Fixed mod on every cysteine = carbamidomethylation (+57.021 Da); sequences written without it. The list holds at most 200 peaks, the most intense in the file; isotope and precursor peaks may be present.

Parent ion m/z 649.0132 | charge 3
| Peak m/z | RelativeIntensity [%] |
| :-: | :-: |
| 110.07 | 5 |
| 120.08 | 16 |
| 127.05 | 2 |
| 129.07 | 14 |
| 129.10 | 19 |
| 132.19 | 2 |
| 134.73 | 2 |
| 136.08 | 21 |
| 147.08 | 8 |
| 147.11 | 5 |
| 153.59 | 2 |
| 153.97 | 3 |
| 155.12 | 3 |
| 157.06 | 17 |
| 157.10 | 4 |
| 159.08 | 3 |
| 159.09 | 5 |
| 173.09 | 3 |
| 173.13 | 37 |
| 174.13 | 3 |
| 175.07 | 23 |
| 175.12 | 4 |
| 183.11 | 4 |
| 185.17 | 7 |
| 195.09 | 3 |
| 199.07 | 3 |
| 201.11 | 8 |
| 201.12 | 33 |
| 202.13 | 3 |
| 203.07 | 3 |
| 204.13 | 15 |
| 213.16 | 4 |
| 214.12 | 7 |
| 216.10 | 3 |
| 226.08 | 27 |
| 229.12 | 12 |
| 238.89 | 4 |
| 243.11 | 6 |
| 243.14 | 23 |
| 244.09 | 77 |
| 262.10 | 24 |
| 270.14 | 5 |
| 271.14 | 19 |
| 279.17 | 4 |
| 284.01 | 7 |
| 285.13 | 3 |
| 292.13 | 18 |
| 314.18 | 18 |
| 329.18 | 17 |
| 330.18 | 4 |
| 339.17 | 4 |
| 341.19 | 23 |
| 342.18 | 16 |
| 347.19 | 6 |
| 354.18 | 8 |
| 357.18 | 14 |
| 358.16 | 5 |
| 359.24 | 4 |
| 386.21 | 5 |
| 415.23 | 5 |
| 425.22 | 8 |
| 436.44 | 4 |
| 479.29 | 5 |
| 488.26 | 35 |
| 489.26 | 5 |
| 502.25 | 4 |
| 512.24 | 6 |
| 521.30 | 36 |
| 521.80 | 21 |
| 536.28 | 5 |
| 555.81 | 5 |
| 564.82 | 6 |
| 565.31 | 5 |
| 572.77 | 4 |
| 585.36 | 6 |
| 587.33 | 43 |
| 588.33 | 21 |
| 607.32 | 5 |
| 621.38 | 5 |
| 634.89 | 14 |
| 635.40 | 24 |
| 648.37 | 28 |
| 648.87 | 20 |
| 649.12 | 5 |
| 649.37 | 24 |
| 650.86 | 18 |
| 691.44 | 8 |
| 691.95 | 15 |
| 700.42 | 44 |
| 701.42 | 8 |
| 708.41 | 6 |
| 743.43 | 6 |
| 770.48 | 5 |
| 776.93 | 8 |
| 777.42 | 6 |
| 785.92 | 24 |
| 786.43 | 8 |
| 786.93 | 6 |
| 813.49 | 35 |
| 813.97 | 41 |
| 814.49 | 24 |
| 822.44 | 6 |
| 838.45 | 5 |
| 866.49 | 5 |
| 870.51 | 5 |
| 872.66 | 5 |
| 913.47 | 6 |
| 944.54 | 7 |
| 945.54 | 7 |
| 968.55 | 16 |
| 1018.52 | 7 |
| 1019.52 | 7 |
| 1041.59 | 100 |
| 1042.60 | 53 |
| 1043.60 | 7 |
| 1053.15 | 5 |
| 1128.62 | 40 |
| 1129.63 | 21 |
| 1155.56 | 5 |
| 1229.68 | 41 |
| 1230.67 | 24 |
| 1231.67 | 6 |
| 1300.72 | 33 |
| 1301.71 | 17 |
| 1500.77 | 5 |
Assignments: Imm-H 110.07, Imm-F 120.08, y1-18 129.10, a2 147.08, y1 147.11, b2-18 157.06, internal-GV 157.10, internal-AT 173.09, internal-SL-28 173.13, internal-SL-28 isotope 174.13, b2 175.07, internal-SL-18 183.11, internal-IV-28 185.17, internal-HG 195.09, internal-SL 201.12, internal-SL isotope 202.13, y2 204.13, internal-IV 213.16, internal-GGV 214.12, b3-18 244.09, b3 262.10, internal-GGGV 271.14, internal-FH 285.13, internal-GVAT 329.18, y3 341.19, internal-PML 342.18, b4-18 357.18, y4 488.26, y4 isotope 489.26, y9(2+) 521.30, y9(2+) isotope 521.80, y10-18(2+) 555.81, y10(2+) 564.82, y5 587.33, y5 isotope 588.33, y12(2+) 650.86, y6 700.42, y6 isotope 701.42, y16-18(2+) 776.93, y16-18(2+) isotope 777.42, y16(2+) 785.92, y16(2+) isotope 786.43, y16(2+) 2nd isotope 786.93, y7 813.49, y7 isotope 814.49, y8 944.54, y8 isotope 945.54, y9 1041.59, y9 isotope 1042.60, y9 2nd isotope 1043.60, y10 1128.62, y10 isotope 1129.63, y11 1229.68, y11 isotope 1230.67, y11 2nd isotope 1231.67, y12 1300.72
Candidate sequences:
#1 SSSLGGGVATSPMLIVFHGK 0.99
Modifications: none; Elemental formula: C86H141N23O26S; Precursor error: +2.0 ppm; Intensity explained: 65%; Bond coverage: 15 of 19; From protein: Glycosyltransferase 8 domain-containing protein 2 (GLT8D2, Q9H1C3); Measured neutral mass: 1944.018 Da

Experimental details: The sample was sourced from Homo sapiens. Fragmentation method: HCD.